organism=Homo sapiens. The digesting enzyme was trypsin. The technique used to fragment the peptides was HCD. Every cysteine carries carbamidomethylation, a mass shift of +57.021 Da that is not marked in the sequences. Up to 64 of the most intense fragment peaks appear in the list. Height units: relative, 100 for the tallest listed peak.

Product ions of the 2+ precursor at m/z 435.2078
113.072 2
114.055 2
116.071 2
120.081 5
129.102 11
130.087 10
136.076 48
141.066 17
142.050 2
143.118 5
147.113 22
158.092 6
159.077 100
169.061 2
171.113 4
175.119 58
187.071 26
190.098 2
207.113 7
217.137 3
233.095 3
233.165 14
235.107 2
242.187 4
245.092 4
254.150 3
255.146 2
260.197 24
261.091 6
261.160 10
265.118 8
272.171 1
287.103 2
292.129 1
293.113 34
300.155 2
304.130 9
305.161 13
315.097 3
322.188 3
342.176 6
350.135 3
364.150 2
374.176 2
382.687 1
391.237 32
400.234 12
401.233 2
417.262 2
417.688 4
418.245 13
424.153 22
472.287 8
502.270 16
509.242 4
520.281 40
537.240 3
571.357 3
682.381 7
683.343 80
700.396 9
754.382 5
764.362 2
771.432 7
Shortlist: {"DAYQ(+0.98)MLK": "99%"}
Molecular formula: C38H60N8O13S
Error: +1.1 ppm
Explained intensity: 68%
Backbone bonds with an ion: 6 of 6
Source protein: ADP-ribosylation factor-binding protein GGA2 (GGA2, Q9UJY4)
Taxon: Homo sapiens
Precursor neutral mass: 868.401 Da
Explained peaks:
| m/z | ion |
|---|---|
| 147.113 | y1 |
| 260.197 | y2 |
| 391.237 | y3 |
| 520.281 | y4 |
| 683.343 | y5 |
| 342.176 | y5^2+ |
| 754.382 | y6 |
| 187.071 | b2 |
| 350.135 | b3 |
| 129.102 | y1-H2O |
| 130.087 | y1-NH3 |
| 242.187 | y2-H2O |
| 502.270 | y4-H2O |
| 169.061 | b2-H2O |
| 159.077 | a2 |
| 207.113 | internal AY-CO |
| 233.095 | internal Q(+0.98)M-CO |
| 235.107 | internal AY |
| 261.091 | internal Q(+0.98)M |
| 265.118 | internal YQ(+0.98)-CO |
| 293.113 | internal YQ(+0.98) |
| 364.150 | internal AYQ(+0.98) |
| 374.176 | internal Q(+0.98)ML |
| 424.153 | internal YQ(+0.98)M |
| 537.240 | internal YQ(+0.98)ML |
| 136.076 | immonium Y |